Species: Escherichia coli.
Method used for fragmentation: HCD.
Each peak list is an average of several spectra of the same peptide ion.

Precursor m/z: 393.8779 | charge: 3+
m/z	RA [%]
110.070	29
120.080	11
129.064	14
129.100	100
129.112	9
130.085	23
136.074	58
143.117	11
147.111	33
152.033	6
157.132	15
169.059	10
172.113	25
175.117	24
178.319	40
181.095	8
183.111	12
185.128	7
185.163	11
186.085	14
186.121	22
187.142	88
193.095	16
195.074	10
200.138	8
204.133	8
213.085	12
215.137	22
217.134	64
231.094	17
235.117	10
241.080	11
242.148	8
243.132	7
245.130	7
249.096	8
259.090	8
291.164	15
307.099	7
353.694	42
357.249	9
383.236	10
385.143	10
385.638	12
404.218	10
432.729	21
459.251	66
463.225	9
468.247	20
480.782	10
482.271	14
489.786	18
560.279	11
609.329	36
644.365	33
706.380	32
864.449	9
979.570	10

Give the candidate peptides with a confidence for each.
MLAGYGKPASGK (almost certain)

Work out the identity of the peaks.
{"y_1-18": 129.100, "y_1-17": 130.085, "imm(Y)": 136.074, "y_1": 147.111, "y_2-18": 186.121, "y_2": 204.133, "a_2": 217.134, "int LAG": 242.148, "b_2": 245.130, "y_3": 291.164, "y_8^2+": 404.218, "y_9^2+": 432.729, "y_5": 459.251, "y_10^2+": 468.247, "y_7": 644.365, "y_9": 864.449}

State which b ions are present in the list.
b2.

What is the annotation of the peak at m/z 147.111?
That's y_1 at m/z 147.111, in other words the last residue (K), charge 1+.